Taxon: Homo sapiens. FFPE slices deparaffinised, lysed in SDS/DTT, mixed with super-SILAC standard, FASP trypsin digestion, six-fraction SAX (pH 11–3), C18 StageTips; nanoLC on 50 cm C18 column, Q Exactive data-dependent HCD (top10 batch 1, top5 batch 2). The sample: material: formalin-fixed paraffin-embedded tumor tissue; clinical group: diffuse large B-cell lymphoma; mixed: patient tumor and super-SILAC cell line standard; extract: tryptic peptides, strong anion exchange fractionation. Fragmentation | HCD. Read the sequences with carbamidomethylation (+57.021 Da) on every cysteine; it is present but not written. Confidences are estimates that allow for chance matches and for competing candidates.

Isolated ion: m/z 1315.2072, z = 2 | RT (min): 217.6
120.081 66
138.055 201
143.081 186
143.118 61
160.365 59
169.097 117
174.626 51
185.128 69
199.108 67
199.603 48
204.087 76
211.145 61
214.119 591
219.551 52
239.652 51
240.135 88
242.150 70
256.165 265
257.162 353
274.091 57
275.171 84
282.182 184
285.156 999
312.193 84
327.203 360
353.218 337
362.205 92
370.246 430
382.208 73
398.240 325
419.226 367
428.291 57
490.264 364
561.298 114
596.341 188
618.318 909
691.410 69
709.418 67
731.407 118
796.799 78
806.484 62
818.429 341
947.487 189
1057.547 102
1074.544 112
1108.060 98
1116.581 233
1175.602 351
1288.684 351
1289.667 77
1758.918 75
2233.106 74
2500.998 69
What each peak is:
m/z 143.081: b2
m/z 185.128: AL internal
m/z 199.108: PT internal
m/z 211.145: LP internal
m/z 214.119: b3
m/z 242.150: IGA internal
m/z 256.165: AAL internal
m/z 257.162: y2-H2O
m/z 275.171: y2
m/z 282.182: ALP internal
m/z 285.156: b4
m/z 312.193: LPT internal
m/z 327.203: AAAL internal
m/z 353.218: AALP internal
m/z 362.205: y3
m/z 370.246: a5
m/z 398.240: b5
m/z 419.226: y4
m/z 490.264: y5
m/z 561.298: y6
m/z 596.341: b7
m/z 618.318: y7
m/z 691.410: b8-H2O
m/z 709.418: b8
m/z 731.407: y8
m/z 818.429: y9
m/z 1074.544: y11
m/z 1108.060: y21-NH3^2+
m/z 1116.581: y21^2+
m/z 1175.602: y12
m/z 1288.684: y13
Call: AAAALPTLYNQNLLTQQSIGAAGSQK (prob. 0.99)
Theoretical neutral mass: 2628.3871 Da; Bonds covered: 17 of 25; Source protein: CUGBP Elav-like family member 1 (CELF1, Q92879); Position in protein: 370-395; Precursor neutral mass: 2628.400 Da